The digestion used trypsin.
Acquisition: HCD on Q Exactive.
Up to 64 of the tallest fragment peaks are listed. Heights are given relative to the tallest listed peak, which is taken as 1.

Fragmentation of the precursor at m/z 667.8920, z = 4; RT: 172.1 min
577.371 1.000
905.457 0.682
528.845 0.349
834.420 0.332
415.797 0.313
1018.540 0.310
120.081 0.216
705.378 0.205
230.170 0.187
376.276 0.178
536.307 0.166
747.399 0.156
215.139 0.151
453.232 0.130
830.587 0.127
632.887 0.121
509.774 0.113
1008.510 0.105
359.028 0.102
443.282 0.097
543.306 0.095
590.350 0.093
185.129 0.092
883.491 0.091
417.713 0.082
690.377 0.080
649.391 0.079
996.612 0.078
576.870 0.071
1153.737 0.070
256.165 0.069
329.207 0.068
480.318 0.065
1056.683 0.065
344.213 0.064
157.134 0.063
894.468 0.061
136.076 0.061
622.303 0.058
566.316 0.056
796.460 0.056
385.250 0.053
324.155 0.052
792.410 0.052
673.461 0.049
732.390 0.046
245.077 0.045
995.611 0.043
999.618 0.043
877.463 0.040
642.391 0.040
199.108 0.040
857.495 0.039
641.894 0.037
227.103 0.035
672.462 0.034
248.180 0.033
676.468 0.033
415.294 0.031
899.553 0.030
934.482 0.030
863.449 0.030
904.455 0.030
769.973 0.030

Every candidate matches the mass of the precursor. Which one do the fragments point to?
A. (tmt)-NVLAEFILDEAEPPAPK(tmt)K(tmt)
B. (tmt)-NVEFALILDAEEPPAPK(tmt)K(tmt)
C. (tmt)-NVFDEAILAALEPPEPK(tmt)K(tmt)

Choice C ((tmt)-NVFDEAILAALEPPEPK(tmt)K(tmt)). Count of matched b and y ions: 5 for A, 5 for B and 17 for C.

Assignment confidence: near certain
Fragment assignments:
120.08 F immonium
157.13 AI-CO internal
185.13 AI internal
199.11 EP-CO internal
227.10 EP internal
230.17 whole tag
245.08 DE internal
256.17 LAA internal
324.16 EPP internal
344.21 b1
376.28 y1
385.25 y6(3+)
415.80 y3(2+)
443.28 b2
480.32 y4(2+)
528.85 y5(2+)
577.37 y6(2+)
590.35 b3
632.89 y7-H2O(2+)
641.89 y7(2+)
642.39 y7(2+) 13C
705.38 b4
830.59 y3
834.42 b5
877.46 a6
905.46 b6
1018.54 b7
1056.68 y5
1153.74 y6